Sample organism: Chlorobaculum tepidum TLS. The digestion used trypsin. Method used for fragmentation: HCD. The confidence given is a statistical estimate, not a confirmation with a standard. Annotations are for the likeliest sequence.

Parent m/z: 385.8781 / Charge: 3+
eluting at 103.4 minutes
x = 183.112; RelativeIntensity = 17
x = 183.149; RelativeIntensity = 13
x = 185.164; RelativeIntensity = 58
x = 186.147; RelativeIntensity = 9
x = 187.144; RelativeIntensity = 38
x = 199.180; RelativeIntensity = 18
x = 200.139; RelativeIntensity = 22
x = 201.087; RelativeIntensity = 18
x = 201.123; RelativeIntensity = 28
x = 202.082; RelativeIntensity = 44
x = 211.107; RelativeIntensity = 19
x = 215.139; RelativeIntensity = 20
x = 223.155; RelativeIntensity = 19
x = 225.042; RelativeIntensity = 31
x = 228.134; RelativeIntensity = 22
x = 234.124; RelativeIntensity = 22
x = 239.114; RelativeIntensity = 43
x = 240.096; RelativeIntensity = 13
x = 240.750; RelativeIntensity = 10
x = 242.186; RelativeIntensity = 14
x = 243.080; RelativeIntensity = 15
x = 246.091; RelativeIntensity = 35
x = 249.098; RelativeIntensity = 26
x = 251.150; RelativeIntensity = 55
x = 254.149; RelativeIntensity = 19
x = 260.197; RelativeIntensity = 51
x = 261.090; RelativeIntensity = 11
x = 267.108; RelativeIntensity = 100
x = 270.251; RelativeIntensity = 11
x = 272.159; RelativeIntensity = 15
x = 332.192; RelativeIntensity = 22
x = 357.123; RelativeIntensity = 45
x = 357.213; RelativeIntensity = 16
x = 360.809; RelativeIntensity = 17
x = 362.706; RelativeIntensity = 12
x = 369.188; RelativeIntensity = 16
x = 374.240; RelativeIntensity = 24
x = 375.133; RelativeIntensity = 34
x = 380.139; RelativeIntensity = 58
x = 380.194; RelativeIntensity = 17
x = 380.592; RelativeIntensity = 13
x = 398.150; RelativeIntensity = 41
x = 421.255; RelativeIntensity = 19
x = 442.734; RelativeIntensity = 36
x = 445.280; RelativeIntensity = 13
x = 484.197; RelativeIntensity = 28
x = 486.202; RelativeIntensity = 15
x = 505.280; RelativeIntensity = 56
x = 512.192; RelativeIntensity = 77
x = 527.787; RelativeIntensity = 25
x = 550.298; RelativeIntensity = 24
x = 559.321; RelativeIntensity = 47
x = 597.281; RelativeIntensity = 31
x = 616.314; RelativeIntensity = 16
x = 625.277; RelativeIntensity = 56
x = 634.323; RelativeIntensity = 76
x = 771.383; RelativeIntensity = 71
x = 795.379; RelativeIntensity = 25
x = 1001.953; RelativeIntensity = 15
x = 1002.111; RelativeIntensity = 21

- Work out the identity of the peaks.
  260.197  y2+ +LK
374.240  y3+ +N
505.280  y4+ +M
634.323  y5+ +E
771.383  y6+ +H
442.734  y7++ +L
527.787  y9++ +GL
272.159  b3+ +TGL
242.186  y2-H2O+
357.213  y3-NH3+
616.314  y5-H2O+
254.149  b3-H2O+
357.123  internal EMN-H2O
375.133  internal EMN
380.139  internal HEM-H2O
380.194  internal LHE
398.150  internal HEM
421.255  internal GLLH
512.192  internal HEMN

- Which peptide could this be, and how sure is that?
  TGLLHEMNLK
Certainty: near certain, 99%

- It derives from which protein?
  Small ribosomal subunit protein bS16 (rpsP, Q8KD88), residues 76 to 85.

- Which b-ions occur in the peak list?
  b3.

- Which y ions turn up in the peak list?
  y2, y3, y4, y5, y6, y7 and y9.